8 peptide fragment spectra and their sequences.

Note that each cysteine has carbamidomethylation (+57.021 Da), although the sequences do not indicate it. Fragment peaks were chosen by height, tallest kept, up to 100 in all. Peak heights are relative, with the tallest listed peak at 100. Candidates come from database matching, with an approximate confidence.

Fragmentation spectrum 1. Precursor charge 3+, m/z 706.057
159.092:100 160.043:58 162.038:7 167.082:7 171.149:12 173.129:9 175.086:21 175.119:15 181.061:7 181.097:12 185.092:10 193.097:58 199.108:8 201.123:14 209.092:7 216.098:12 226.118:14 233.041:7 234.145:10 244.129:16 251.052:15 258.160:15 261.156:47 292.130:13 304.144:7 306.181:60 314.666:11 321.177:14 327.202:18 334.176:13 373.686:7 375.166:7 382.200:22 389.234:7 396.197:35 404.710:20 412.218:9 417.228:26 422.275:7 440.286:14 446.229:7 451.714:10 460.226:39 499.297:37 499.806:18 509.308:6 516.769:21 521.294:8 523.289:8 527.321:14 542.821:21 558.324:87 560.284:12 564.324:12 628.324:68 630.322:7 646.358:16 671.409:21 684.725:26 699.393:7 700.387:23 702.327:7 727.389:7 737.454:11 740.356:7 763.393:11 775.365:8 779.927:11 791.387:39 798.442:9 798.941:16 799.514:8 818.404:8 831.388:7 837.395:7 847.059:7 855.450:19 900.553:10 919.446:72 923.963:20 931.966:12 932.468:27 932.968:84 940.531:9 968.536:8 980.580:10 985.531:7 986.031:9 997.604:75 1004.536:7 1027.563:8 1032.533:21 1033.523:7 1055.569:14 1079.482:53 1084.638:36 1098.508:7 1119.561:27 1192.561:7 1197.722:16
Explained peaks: 558.324 (y5), 997.604 (y9), 919.446 (b7), 628.324 (b5), 261.156 (y2), 460.226 (b7^2+), 791.387 (b6), 1084.638 (y10), 396.197 (b6^2+), 1119.561 (b9), 417.228 (b3), 684.725 (p-64^3+), 700.387 (p-17^3+), 516.769 (b8^2+), 542.821 (y10^2+), 1032.533 (b8), 671.409 (y6), 855.450 (b7-64), 327.202 (y6-18^2+), 244.129 (y2-17), 1197.722 (y11), 201.123 (internal LS), 1055.569 (b9-64), 440.286 (internal PTKL), 292.130 (internal YQ), 564.324 (b5-64), 560.284 (b9^2+), 181.097 (internal PT-18), 763.393 (a6), 314.666 (b5^2+), 779.927 (b13^2+), 451.714 (b7-17^2+), 980.580 (y9-17), 900.553 (y8), 185.092 (internal SP), 412.218 (internal PSIN), 986.031 (b17^2+ isotope), 173.129 (internal LS-28), 968.536 (b8-64), 199.108 (internal PT), 167.082 (internal SP-18), 375.166 (internal PNY), 1004.536 (a8), 727.389 (b6-64), 304.144 (b2), 389.234 (a3), 985.531 (b17^2+)
Best match: M[+15.9949]RIPNYQLSPTKLPSINK (prob. 0.99)

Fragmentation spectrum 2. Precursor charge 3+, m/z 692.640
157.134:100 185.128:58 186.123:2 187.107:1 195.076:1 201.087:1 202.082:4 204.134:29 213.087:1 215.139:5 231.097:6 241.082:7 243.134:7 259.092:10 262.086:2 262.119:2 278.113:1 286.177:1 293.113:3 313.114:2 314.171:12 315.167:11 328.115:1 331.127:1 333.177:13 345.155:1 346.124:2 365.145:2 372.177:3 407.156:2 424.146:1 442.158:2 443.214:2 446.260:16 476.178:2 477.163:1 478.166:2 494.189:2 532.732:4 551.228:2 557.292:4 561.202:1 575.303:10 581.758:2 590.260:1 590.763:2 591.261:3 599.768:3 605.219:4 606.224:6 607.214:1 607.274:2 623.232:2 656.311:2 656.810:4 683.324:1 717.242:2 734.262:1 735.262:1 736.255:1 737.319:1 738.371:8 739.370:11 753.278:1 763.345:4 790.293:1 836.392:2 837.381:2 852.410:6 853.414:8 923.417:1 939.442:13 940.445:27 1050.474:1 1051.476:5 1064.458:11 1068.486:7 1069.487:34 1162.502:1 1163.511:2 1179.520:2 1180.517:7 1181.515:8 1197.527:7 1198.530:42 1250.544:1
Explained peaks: 1064.458 (y8), 532.732 (y8^2+), 763.345 (y12^2+), 262.119 (a3), 551.228 (b5)
Best match: AAM[+15.9949]NFFQSVPECEHHQK (prob. 0.90)

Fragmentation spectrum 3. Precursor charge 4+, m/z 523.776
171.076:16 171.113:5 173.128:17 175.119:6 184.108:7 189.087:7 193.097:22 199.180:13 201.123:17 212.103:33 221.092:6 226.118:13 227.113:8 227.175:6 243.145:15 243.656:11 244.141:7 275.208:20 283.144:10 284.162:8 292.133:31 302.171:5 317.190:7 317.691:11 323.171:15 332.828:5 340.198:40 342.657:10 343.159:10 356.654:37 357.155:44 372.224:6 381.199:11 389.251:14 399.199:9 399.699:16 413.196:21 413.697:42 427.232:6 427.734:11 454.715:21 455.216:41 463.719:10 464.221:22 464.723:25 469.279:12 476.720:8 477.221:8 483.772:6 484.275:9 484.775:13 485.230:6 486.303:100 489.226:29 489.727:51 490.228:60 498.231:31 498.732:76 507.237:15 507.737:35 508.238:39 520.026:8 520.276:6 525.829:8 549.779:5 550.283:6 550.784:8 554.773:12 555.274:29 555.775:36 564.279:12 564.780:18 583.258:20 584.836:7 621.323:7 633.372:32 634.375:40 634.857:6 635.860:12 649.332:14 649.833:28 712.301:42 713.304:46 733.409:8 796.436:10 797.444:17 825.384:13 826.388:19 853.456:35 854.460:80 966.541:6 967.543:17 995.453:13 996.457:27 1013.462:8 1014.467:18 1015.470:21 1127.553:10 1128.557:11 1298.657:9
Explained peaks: 486.303 (y4), 712.301 (b6), 340.198 (internal PNK), 356.654 (b6^2+), 853.456 (y7), 633.372 (y5), 292.133 (b5^2+), 498.231 (b9-18^2+), 454.715 (b8-18^2+), 413.196 (b7^2+), 275.208 (y2), 583.258 (b5), 507.237 (b9^2+), 389.251 (y3), 649.332 (b17^3+), 995.453 (b9-18), 825.384 (b7), 469.279 (y4-17), 554.773 (b10-18^2+), 243.656 (y4^2+), 381.199 (b3), 796.436 (y6), 463.719 (b8^2+), 284.162 (internal LTS-18), 1013.462 (b9), 227.113 (b2-17), 244.141 (b2), 317.190 (y5^2+), 372.224 (y3-17), 427.232 (y7^2+), 966.541 (y8), 483.772 (y8^2+), 302.171 (internal LTS)
Best match: SRHSDELTSLLGYFPNKK (prob. 0.99)

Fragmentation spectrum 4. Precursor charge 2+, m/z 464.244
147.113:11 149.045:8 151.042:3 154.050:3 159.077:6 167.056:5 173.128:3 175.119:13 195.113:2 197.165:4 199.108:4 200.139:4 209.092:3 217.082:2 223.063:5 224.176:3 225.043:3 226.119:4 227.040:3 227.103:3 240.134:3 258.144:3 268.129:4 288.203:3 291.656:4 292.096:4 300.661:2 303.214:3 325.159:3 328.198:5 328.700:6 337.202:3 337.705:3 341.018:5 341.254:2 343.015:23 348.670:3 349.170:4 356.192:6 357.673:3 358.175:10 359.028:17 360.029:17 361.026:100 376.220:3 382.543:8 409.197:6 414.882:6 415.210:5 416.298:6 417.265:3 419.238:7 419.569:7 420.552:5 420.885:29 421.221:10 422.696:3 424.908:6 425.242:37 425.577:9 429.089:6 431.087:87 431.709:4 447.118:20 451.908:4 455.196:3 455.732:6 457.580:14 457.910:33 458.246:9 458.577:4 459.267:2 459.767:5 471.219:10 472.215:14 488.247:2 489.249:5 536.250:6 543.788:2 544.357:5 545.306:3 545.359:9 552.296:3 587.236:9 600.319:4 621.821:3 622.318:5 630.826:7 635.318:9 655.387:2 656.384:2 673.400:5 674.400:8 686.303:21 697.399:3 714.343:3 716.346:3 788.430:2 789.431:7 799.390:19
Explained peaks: 686.303 (y5), 799.390 (y6), 175.119 (y1), 587.236 (y4), 455.732 (p-17^2+), 224.176 (b2-18), 341.254 (b3)
Best match: KLVDCHR (prob. 0.90)

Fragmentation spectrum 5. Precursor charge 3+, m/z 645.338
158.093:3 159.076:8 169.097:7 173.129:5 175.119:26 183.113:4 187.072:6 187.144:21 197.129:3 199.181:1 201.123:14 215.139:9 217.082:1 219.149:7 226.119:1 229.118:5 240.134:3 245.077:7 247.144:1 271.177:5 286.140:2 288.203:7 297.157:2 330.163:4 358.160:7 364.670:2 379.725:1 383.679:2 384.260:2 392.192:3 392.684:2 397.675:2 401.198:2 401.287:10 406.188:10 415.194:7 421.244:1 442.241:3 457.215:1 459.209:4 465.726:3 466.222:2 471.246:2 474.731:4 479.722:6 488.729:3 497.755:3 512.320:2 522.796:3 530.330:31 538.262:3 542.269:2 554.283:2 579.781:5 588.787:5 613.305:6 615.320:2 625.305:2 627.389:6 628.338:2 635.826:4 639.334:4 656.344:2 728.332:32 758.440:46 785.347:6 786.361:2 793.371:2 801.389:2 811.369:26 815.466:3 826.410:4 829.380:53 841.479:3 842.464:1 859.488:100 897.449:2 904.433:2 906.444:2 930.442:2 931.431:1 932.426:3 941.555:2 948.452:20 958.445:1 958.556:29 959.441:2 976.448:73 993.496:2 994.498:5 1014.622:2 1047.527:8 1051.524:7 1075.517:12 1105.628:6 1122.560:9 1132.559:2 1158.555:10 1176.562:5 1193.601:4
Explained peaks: 859.488 (y7), 976.448 (b9), 829.380 (b8), 758.440 (y6), 728.332 (b7), 530.330 (y4), 958.556 (y8), 811.369 (b8-18), 175.119 (y1), 187.144 (internal TL-28), 948.452 (a9), 201.123 (internal VT), 1075.517 (b10), 1158.555 (b11-18), 401.287 (y3), 406.188 (b8-18^2+), 215.139 (internal TL), 1047.527 (a10), 159.076 (a2), 415.194 (b8^2+), 288.203 (y2), 358.160 (internal LDE), 245.077 (internal DE), 219.149 (internal FV-28), 613.305 (b6), 1105.628 (y9), 479.722 (b9-18^2+), 187.072 (b2), 173.129 (internal VT-28), 588.787 (b11^2+), 271.177 (y2-17), 1176.562 (b11), 229.118 (internal LD), 579.781 (b11-18^2+), 183.113 (internal VT-18), 639.334 (p-18^3+), 459.209 (internal TLDE), 488.729 (b9^2+), 158.093 (y1-17), 442.241 (b4), 197.129 (internal TL-18), 841.479 (y7-18), 538.262 (b10^2+), 364.670 (b7^2+), 384.260 (y3-17), 471.246 (internal LDEI), 286.140 (b3), 959.441 (b9-18 isotope), 801.389 (a8), 512.320 (y4-18), 217.082 (internal DT), 958.445 (b9-18), 379.725 (y6^2+), 247.144 (internal FV), 421.244 (y7-18^2+), 842.464 (y7-17)
Best match: DAVRGNDTFVTLDEILR (prob. 0.99)

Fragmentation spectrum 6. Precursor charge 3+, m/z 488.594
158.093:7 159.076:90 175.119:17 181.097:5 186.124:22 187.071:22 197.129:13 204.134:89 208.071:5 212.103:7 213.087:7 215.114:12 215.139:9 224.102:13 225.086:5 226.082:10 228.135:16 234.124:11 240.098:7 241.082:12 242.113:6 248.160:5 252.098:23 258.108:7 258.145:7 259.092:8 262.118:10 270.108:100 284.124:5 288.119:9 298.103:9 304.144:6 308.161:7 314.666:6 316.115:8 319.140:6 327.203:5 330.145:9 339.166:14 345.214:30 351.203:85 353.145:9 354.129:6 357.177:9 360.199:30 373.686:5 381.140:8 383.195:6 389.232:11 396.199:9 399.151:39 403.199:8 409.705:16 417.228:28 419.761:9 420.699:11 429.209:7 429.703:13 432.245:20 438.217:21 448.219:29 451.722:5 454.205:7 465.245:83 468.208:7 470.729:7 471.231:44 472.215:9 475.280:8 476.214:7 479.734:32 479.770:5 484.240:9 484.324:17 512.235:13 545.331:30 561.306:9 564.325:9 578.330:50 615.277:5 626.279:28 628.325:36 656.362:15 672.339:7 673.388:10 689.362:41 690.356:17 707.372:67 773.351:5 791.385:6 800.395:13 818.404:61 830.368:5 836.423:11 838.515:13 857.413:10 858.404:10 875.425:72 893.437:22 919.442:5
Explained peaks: 628.325 (b5), 345.214 (y3), 545.331 (y5), 417.228 (b3), 432.245 (y4), 656.362 (y6-17), 389.232 (a3), 673.388 (y6), 564.325 (b5-64), 396.199 (b6^2+), 304.144 (b2), 314.666 (b5^2+), 791.385 (b6), 919.442 (b7), 248.160 (y2), 327.203 (y3-18)
Best match: M[+15.9949]RIPNYQLSPTK (prob. 0.90)

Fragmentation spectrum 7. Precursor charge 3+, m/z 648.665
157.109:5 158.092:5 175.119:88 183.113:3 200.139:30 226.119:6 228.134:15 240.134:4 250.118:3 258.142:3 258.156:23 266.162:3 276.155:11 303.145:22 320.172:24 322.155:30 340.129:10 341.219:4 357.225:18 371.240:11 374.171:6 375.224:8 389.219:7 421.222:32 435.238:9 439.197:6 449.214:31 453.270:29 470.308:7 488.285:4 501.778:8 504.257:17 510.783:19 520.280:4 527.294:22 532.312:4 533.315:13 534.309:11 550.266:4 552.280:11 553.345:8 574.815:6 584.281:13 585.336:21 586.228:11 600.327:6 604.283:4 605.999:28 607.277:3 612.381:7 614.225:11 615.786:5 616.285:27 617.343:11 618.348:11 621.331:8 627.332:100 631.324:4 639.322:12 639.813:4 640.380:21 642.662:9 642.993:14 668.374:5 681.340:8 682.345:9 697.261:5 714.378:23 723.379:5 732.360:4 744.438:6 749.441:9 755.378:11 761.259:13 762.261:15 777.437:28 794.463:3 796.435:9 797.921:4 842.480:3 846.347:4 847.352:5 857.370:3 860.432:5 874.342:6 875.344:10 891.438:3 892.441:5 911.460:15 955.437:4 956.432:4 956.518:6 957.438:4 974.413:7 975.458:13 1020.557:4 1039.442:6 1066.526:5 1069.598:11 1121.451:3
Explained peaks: 627.332 (p-64^3+), 175.119 (y1), 322.155 (y2), 453.270 (b7^2+), 777.437 (b6), 258.156 (y2-64), 527.294 (b4), 640.380 (b5), 585.336 (y5-64), 510.783 (b8^2+), 642.993 (p-17^3+), 584.281 (y9^2+), 975.458 (y8-64), 639.322 (b10-18^2+), 755.378 (b12^2+), 552.280 (y9-64^2+), 371.240 (y3-64), 642.662 (p-18^3+), 749.441 (a6), 435.238 (y3), 501.778 (b8-18^2+), 389.219 (b6^2+), 612.381 (a5), 574.815 (b9^2+), 860.432 (y7-64), 158.092 (y1-17), 157.109 (y1-18), 1020.557 (b8), 550.266 (y4), 639.813 (b10-17^2+), 631.324 (y5-18)
Best match: RQLELHKDQM[+15.9949]VDIM[+15.9949]R (prob. 0.99)

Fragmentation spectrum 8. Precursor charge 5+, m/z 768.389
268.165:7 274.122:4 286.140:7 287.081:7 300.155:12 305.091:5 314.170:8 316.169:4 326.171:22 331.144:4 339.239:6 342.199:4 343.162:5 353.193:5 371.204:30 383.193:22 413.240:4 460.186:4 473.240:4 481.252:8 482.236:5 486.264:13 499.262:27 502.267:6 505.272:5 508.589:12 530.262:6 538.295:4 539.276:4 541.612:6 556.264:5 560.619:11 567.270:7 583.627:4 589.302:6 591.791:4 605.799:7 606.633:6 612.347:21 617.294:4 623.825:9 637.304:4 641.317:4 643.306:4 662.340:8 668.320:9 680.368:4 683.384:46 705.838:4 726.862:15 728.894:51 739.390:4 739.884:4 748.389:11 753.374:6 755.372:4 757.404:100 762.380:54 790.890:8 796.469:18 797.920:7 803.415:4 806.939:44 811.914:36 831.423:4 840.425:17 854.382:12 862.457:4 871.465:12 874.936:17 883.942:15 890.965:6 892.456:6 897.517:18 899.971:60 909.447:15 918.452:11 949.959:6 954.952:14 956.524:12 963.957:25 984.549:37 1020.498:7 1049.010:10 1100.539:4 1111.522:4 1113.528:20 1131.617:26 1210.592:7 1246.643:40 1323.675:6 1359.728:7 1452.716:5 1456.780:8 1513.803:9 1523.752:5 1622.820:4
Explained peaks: 757.404 (y14^2+), 899.971 (y17^2+), 762.380 (b14^2+), 728.894 (y13^2+), 683.384 (y6), 806.939 (y15^2+), 1246.643 (y11), 984.549 (y9), 811.914 (b15^2+), 371.204 (y3), 499.262 (y4), 1131.617 (y10), 963.957 (b18^2+), 383.193 (internal EVGP), 326.171 (internal PID), 612.347 (y5), 1113.528 (b21^2+), 897.517 (y8), 796.469 (y7), 840.425 (b16^2+), 874.936 (b17-18^2+), 726.862 (b13^2+), 883.942 (b17^2+), 954.952 (b18-18^2+), 486.264 (y13^3+), 871.465 (y16^2+), 300.155 (internal EAV), 508.589 (b14^3+), 854.382 (b8), 560.619 (b16^3+), 1049.010 (b20^2+), 1513.803 (y14), 668.320 (b6), 623.825 (y11^2+), 481.252 (y4-18), 1456.780 (y13), 314.170 (internal LEA), 662.340 (b12^2+), 287.081 (internal GSC-18), 1210.592 (b11), 1359.728 (y12), 1020.498 (b19^2+), 605.799 (b11^2+), 268.165 (internal GPI), 567.270 (b5), 286.140 (internal GEV), 890.965 (y17-18^2+), 753.374 (b14-18^2+), 541.612 (b15^3+), 1323.675 (b12), 1452.716 (b13), 343.162 (internal GEVG), 482.236 (y4-17), 353.193 (y3-18), 505.272 (y14^3+), 556.264 (b10^2+), 305.091 (internal GSC), 1523.752 (b14), 831.423 (b16-18^2+), 413.240 (internal VLEA), 342.199 (y6^2+), 274.122 (internal CL), 862.457 (y16-18^2+), 1111.522 (b10), 538.295 (y15^3+), 473.240 (internal PIDF), 331.144 (internal CLG), 539.276 (a5), 460.186 (internal CLGE), 316.169 (b3), 1622.820 (b15), 680.368 (y12^2+)
Best match: MAINHTGEKEVLEAVGSCLGEVGPIDFSTIAIQHSK (prob. 0.99)

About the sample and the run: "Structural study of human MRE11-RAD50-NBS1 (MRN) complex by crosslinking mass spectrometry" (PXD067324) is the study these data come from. Origin (species): Homo sapiens. Crosslinking mass spectrometry of purified recombinant human MRE11-RAD50-NBS1 (MRN) complex bound to DNA in the presence of ATM, to support cryo-EM structural models of DNA end sensing. One crosslinked gel sample was injected twice with two stepped collision energy settings. Experimental condition: material: purified recombinant MRN complex with ATM and DNA; strain: Expi293F (expression host); treatment: BS3 crosslinking with 80 bp dsDNA, ATP and ATM; extract: in-gel trypsin digest. Proteins were subjected to digestion with trypsin. The instrument used was Orbitrap Exploris 480. These are deconvoluted peaks, so an ion of higher charge, the precursor included, can appear at its 1+ m/z.